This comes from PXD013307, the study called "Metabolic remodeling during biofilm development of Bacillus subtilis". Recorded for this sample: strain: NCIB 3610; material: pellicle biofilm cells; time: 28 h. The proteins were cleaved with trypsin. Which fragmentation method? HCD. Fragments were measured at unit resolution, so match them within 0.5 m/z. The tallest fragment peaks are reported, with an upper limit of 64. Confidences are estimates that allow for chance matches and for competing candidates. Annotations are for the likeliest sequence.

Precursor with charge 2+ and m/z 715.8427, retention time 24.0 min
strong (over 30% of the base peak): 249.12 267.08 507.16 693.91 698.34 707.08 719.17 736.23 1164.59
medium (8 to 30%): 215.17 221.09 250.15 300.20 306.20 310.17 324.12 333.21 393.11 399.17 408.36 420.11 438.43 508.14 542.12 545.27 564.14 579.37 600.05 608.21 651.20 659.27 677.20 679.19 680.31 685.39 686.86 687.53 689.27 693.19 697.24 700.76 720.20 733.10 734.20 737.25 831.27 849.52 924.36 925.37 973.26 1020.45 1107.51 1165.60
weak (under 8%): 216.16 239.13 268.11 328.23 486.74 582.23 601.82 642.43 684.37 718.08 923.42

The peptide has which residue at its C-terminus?
Arginine (R).

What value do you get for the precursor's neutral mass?
It comes to 1429.671 Da, via (m/z − 1.00728) × 2.

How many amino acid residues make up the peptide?
Residue count: 14.

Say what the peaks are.
y4 507.16
y5 +T 608.21
y6 +A 679.19
y7 +G 736.23
y8 +L 849.52
y11 +SGN 1107.51
y12 +G 1164.59
b2 +EH 267.08
b3 +G 324.12
b6 +SGN 582.23
b10 924.36
y13-H2O^2+ 642.43
b2-H2O 249.12
b6-H2O 564.14
b7-H2O 677.20
a2 239.13
b4-H2O or y3 393.11
y10 or b11-H2O 1020.45
precursor-H2O^2+ 707.08
y4 iso1 508.14
y7 iso1 737.25
y12 iso1 1165.60

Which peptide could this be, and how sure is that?
EHGSGNLGATNAFR (prob. 99%)

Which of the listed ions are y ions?
y4, y5, y6, y7, y8, y11 and y12.

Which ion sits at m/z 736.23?
The annotation at m/z 736.23 is y7, which stands for the last 7 residues (GATNAFR), charge 1+.